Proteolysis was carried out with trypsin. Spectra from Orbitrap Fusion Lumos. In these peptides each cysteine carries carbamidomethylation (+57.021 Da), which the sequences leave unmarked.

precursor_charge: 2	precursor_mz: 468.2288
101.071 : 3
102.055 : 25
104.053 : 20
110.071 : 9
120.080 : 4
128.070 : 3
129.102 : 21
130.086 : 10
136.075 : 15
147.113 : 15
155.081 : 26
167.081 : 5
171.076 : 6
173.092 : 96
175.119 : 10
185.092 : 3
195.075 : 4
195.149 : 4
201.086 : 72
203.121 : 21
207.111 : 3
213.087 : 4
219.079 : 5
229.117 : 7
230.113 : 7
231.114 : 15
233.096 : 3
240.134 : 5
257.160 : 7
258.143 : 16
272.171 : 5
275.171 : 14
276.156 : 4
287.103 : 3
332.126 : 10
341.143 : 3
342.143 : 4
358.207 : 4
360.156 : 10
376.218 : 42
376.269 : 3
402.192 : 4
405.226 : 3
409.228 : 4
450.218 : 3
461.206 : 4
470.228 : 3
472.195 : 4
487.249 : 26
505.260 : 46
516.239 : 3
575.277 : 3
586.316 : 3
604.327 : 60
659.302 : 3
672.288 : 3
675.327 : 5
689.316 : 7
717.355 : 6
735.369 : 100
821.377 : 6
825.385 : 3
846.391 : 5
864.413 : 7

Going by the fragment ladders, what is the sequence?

With m/z 468.2288 and charge 2+, the precursor has a neutral mass of 934.443 Da.

y fragments, read from the C-terminus, starting with one water and one proton (19.018):
y1 147.113: +128.095 = K
y2 275.171: +128.058 = Q
y3 376.218: +101.047 = T
y4 505.260: +129.042 = E
y5 604.327: +99.067 = V
y6 735.369: +131.042 = M
y7 864.413: +129.044 = E
From: last y ion; to: whole peptide (MH+); difference: 71.04 = A

The b ladder begins at 1.007 (a proton) and is read from the N-terminus:
b2 201.086: +200.079 = possibly A + E
b3 332.126: +131.040 = M

The peptide that matches is AEMVETQK, with a calculated mass of 934.443 Da.

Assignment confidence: very high, 99%
Interpreted peaks: Q immonium at 101.071, E immonium at 102.055, M immonium at 104.053, y1-H2O at 129.102, y1-NH3 at 130.086, y1 at 147.113, a2 at 173.092, b2 at 201.086, int MV-CO at 203.121, int VE at 229.117, int TQ at 230.113, int MV at 231.114, y2-H2O at 257.160, y2-NH3 at 258.143, y2 at 275.171, b3 at 332.126, y3-H2O at 358.207, int EMV at 360.156, y3 at 376.218, int MVET at 461.206, y4-H2O at 487.249, y4 at 505.260, y5-H2O at 586.316, y5 at 604.327, y6-H2O at 717.355, y6 at 735.369, y7 at 864.413